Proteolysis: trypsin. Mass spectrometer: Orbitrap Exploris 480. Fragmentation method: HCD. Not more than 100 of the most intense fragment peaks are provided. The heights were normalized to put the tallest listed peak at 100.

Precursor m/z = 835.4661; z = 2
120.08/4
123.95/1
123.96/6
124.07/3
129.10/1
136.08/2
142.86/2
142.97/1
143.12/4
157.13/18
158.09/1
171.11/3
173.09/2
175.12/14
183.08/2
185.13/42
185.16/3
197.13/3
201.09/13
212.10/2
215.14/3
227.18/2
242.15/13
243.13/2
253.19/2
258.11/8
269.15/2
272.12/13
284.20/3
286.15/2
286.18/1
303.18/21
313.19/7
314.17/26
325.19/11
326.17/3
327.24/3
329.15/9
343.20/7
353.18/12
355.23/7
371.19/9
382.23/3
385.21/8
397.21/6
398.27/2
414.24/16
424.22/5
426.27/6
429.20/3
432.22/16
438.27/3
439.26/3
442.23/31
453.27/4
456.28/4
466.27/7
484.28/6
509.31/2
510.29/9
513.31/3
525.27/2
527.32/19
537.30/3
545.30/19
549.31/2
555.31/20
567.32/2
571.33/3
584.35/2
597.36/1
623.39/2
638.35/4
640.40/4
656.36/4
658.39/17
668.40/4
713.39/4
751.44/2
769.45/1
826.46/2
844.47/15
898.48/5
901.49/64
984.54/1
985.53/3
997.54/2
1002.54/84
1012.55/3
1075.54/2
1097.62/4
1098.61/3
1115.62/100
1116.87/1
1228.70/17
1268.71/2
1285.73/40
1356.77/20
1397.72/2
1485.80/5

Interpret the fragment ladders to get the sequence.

The precursor at m/z 835.4661, charge 2+, has a neutral mass of 1668.918 Da.

y series from the C-terminal end, starting value H2O + H+ (19.018):
y1 175.12: +156.10 = R
y2 303.18: +128.06 = Q
y3 432.22: +129.04 = E
y4 545.30: +113.08 = L/I
y5 658.39: +113.09 = L/I
y6 844.47: +186.08 = W
y7 901.49: +57.02 = G
y8 1002.54: +101.05 = T
y9 1115.62: +113.08 = L/I
y10 1228.70: +113.08 = L/I
y11 1285.73: +57.03 = G
y12 1356.77: +71.04 = A
y13 1485.80: +129.03 = E
MH+ minus the last y ion: 184.12 = a gap consistent with A + L/I

b series (read from the N-terminus; start 1.007, a proton):
b2 185.13: +184.12 = a gap consistent with A + L/I
b3 314.17: +129.04 = E
b4 385.21: +71.04 = A
b5 442.23: +57.02 = G
b6 555.31: +113.08 = L/I
b7 668.40: +113.09 = L/I
b8 769.45: +101.05 = T
b9 826.46: +57.01 = G
b10 1012.55: +186.09 = W

These singly charged ions give only part of the sequence: (184.12 Da)EAGLLTGWLLEQR. Leu and Ile weigh the same, so both are written L.

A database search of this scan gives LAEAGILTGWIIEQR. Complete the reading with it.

LA weighs 184.121, for the gap of 184.12.
The peptide's calculated mass is 1668.920 Da.

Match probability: 0.99
Peaks accounted for: 175.12 [y1+] | 303.18 [y2+] | 432.22 [y3+] | 545.30 [y4+] | 658.39 [y5+] | 844.47 [y6+] | 901.49 [y7+] | 1002.54 [y8+] | 1115.62 [y9+] | 1228.70 [y10+] | 1285.73 [y11+] | 1356.77 [y12+] | 1485.80 [y13+] | 185.13 [b2+] | 314.17 [b3+] | 385.21 [b4+] | 442.23 [b5+] | 555.31 [b6+] | 668.40 [b7+] | 769.45 [b8+] | 826.46 [b9+] | 1012.55 [b10+] | 158.09 [y1-NH3+] | 286.15 [y2-NH3+] | 1097.62 [y9-H2O+] | 549.31 [y9-H2O++] | 1268.71 [y11-NH3+] | 424.22 [b5-H2O+] | 537.30 [b6-H2O+] | 751.44 [b8-H2O+] | 157.13 [a2+] | 286.18 [a3+] | 414.24 [a5+] | 527.32 [a6+] | 640.40 [a7+] | 143.12 [int(GI-CO)] | 171.11 [int(GI)] | 173.09 [int(AE-CO)] | 183.08 [int(AE-H2O)] | 197.13 [int(LT-H2O)] | 201.09 [int(AE)] | 215.14 [int(LT)] | 227.18 [int(IL)] | 242.15 [int(AGI)] | 243.13 [int(IE)] | 258.11 [int(EQ)] | 272.12 [int(AEA)] | 284.20 [int(GIL)] | 329.15 [int(AEAG)] | 353.18 [int(IEQ-H2O)] | 355.23 [int(AGIL)] | 371.19 [int(IEQ)] | 484.28 [int(IIEQ)]